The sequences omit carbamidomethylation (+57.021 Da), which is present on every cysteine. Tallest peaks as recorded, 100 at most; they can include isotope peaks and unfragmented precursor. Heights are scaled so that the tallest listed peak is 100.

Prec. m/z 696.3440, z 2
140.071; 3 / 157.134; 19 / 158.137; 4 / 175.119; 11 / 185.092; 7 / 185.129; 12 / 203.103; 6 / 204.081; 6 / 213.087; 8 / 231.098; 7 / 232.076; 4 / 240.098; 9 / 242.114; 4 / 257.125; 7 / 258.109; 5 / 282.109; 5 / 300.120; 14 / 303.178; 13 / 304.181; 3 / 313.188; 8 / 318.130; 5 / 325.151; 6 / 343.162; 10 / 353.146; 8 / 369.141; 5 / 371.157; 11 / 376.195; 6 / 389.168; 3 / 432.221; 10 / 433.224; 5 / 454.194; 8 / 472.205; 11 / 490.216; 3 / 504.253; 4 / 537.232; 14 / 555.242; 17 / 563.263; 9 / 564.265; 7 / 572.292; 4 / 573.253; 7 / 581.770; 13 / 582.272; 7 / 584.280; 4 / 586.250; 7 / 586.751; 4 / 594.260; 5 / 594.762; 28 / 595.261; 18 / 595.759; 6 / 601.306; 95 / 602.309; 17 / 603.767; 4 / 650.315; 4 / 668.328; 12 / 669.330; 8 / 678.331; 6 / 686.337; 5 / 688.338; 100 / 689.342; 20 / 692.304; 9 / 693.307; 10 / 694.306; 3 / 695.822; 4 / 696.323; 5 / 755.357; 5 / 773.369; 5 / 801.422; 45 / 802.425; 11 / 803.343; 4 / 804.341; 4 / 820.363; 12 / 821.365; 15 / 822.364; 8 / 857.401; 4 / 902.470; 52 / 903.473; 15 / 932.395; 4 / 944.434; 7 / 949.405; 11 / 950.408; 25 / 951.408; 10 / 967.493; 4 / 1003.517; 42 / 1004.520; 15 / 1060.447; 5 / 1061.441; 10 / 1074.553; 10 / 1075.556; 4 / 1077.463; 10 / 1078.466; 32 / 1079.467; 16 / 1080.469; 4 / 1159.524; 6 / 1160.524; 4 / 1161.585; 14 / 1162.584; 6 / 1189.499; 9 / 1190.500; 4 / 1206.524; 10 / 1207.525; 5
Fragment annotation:
- 175.119: y1
- 185.092: int SP
- 203.103: a2
- 213.087: b2-H2O
- 231.098: b2
- 242.114: int SPG
- 300.120: b3-H2O
- 318.130: b3
- 371.157: b4-H2O
- 376.195: y3
- 389.168: b4
- 472.205: b5-H2O
- 490.216: b5
- 504.253: y5
- 572.292: y12-H2O^2
- 573.253: b6-H2O
- 584.280: y6-NH3
- 601.306: y6
- 602.309: y6 isotope
- 686.337: b7-H2O
- 688.338: y7
- 689.342: y7 isotope
- 773.369: b8-H2O
- 801.422: y8
- 802.425: y8 isotope
- 902.470: y9
- 903.473: y9 isotope
- 1003.517: y10
- 1004.520: y10 isotope
- 1074.553: y11
- 1075.556: y11 isotope
- 1161.585: y12
- 1162.584: y12 isotope
Sequence: ETSATTLSPGASNR
Match confidence: firm
Modified residues: none
Chemical formula: C55H94N18O24
Calculated mass: 1390.6688 Da
Precursor error: +3.3 ppm
Explained intensity: 50%
Bonds covered: 10 of 13
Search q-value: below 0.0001
Measured neutral mass: 1390.673 Da
Probable co-eluting peptide: ALQQEQEMEQR [z=2] - b2 185.129, y2 303.178, b3 313.188, y3 432.221, y4 563.263, y5 692.304, y6 820.363, y7 949.405, y8 1077.463

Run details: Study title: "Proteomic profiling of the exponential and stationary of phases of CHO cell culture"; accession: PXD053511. The sample derives from Cricetulus griseus. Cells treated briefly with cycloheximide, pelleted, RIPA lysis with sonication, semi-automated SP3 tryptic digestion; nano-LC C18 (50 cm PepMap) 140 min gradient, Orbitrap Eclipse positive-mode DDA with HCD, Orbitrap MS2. Sample conditions: strain: CHO-K1GS (non-antibody producing); material: cell pellet; medium: CD FortiCHO with 4 mM L-glutamine; treatment: cycloheximide before harvest; dose: 100 µg/ml for 5 min; time: 96 h (exponential phase). Cleavage enzyme: trypsin. Note that the data were acquired on Orbitrap Eclipse with HCD fragmentation.